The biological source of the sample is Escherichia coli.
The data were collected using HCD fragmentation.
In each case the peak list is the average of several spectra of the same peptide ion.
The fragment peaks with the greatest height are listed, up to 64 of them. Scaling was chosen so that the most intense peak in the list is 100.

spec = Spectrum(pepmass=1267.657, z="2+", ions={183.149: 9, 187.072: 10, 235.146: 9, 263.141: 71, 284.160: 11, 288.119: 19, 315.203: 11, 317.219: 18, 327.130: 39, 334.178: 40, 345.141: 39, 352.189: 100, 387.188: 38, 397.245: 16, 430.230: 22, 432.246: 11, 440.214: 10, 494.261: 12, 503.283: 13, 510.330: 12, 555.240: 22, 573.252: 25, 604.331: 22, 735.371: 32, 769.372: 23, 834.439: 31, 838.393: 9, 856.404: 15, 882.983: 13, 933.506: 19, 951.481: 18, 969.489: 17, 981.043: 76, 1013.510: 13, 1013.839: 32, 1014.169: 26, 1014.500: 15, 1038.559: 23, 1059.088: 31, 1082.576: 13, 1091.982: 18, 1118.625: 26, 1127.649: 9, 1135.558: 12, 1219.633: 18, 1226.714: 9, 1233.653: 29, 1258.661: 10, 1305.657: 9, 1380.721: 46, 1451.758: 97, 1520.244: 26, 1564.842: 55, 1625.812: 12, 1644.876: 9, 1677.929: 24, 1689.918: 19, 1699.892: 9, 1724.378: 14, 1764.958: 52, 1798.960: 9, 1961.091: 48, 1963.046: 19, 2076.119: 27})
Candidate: DATGIDPVSLIAFDK[Carboxymethyl]VVMTADAVK
Reliability: 0.99
Protein's organism: Escherichia coli
Residues the ladder does not order: D1-A2, I5-D6, P7-V8, A12-K15, A22-K24
Peak identities:
b4	345.141
b4-H2O	327.130
int. TGID	387.188
y7	735.371
y8	834.439
b6	573.252
b8	769.372
b6-H2O	555.240
y6	604.331
y9	933.506
b3	288.119
b10-H2O	951.481
y3	317.219
b10	969.489
int. PVSL	397.245
b9	856.404
b11	1082.576
y5	503.283
int. PVSLI	510.330
y4	432.246
int. PVS	284.160
b2	187.072
prec-H2O^2	1258.661
b5-H2O	440.214
b9-H2O	838.393